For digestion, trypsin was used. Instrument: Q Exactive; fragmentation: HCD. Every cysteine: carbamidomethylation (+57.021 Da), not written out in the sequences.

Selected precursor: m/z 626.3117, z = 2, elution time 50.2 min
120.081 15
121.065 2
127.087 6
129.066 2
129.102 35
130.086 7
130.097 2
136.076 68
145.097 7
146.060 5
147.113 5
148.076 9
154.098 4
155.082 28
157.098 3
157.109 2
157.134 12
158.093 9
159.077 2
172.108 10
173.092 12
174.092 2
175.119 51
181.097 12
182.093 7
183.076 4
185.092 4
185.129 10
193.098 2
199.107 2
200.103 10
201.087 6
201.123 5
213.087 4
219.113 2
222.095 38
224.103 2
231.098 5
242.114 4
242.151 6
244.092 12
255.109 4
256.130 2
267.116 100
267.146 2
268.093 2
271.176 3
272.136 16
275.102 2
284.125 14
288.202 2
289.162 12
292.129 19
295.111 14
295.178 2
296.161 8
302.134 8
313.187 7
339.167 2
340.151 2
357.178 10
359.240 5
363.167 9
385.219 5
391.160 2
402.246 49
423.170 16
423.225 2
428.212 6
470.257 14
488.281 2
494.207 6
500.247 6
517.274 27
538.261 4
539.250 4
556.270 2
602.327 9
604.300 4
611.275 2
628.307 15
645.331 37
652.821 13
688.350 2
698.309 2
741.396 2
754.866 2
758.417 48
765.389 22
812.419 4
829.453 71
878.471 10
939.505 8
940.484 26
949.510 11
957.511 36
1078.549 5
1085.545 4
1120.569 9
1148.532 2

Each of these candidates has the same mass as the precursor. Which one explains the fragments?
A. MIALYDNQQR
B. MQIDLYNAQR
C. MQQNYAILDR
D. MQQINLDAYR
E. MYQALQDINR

The answer is E.

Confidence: 0.99
Fragment matches:
immonium Y: 136.076
y1-H2O: 157.109
internal AL-CO: 157.134
y1-NH3: 158.093
internal QA-CO: 172.108
y1: 175.119
internal AL: 185.129
internal QA: 200.103
internal LQ: 242.151
internal QD: 244.092
a2: 267.116
y2-NH3: 272.136
y2: 289.162
internal YQ: 292.129
b2: 295.111
internal QAL: 313.187
internal LQD: 357.178
internal YQA: 363.167
y3-NH3: 385.219
y3: 402.246
b3: 423.170
internal ALQD: 428.212
y8-H2O²⁺: 470.257
b4: 494.207
y4-NH3: 500.247
y4: 517.274
y5-NH3: 628.307
y5: 645.331
y6-NH3: 741.396
y6: 758.417
y7: 829.453
y8-H2O: 939.505
y8-NH3: 940.484
y8: 957.511
y9: 1120.569
Probably mixed in: ATEALYNEALR (2+), giving b2 173.092, y2 288.202, b3 302.134, y3 359.240, y4 488.281, y5 602.327, y6 765.389, y7 878.471, y8 949.510, y9 1078.549